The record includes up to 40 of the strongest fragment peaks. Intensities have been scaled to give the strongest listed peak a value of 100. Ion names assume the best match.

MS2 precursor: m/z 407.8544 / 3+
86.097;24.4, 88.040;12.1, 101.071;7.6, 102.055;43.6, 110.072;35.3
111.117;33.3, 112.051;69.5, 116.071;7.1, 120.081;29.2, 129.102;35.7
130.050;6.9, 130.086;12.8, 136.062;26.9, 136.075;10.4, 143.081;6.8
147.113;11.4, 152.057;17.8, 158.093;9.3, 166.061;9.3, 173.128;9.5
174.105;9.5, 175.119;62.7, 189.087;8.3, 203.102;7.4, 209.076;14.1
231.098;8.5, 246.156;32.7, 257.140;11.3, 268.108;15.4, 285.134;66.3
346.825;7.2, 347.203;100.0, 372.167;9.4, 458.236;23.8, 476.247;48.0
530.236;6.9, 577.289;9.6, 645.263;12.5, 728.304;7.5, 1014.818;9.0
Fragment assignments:
- 175.119: y1
- 246.156: y2
- 347.203: y3
- 174.105: y3^2
- 476.247: y4
- 577.289: y5
- 285.134: b2
- 372.167: b3
- 530.236: b5
- 645.263: b6
- 158.093: y1-NH3
- 458.236: y4-H2O
- 728.304: b7-H2O
- 257.140: a2
- 189.087: int ST
- 203.102: int TE-CO
- 231.098: int TE
- 88.040: immonium D
- 102.055: immonium E
- 110.072: immonium H
- 120.081: immonium F
Top candidate: FHSTGDTETAR
Confidence: 99%
Modifications: none | Theoretical neutral mass: 1220.5422 Da | Precursor mass error: -0.7 ppm | Backbone bonds with an ion: 8 of 10 | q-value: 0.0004 | Organism: Caulobacter vibrioides | Precursor neutral mass: 1220.541 Da | Order taken from the database: F1-H2, T4-G5

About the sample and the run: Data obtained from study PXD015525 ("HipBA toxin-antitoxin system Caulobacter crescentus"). The sample originates from Caulobacter vibrioides NA1000. Sample conditions: strain: NA1000; material: cells; genotype: wild type; time: exponential phase; medium: PYE; extract: SCX fraction, IMAC phosphopeptide enrichment. Proteolysis: trypsin. MS2 spectra: HCD, acquired on Q Exactive.